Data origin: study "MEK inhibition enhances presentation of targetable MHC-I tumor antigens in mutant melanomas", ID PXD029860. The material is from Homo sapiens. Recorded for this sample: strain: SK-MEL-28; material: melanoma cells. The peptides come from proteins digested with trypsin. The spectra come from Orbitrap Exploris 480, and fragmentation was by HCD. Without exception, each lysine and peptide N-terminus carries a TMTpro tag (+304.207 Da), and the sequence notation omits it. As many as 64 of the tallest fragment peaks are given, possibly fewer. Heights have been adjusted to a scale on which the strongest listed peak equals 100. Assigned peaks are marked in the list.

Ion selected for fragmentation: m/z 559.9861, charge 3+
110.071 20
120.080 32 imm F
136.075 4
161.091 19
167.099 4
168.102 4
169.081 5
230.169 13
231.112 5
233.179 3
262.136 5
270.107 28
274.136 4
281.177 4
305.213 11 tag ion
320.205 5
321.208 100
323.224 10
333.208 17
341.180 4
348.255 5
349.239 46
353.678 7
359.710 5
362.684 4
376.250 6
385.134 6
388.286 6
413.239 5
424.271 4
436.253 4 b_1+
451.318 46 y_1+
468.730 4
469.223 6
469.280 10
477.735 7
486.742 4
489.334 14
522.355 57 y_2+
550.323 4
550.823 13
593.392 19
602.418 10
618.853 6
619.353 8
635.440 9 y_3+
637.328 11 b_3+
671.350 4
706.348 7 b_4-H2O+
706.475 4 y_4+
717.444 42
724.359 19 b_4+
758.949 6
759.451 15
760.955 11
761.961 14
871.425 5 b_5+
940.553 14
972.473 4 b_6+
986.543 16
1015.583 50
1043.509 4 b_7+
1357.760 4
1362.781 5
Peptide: MSNSFTAIAK (99%)
Mods: only the fixed ones | Molecular formula: C62[13C]14H126N14[15N]4O21S | Bond coverage: 8 of 9 | Protein: Ventricular zone-expressed PH domain-containing protein homolog 1 (VEPH1, Q14D04) | Residues: 352-361 | Taxon: Homo sapiens | Neutral mass: 1676.936 Da | Residues whose order the peaks leave open: S2-N3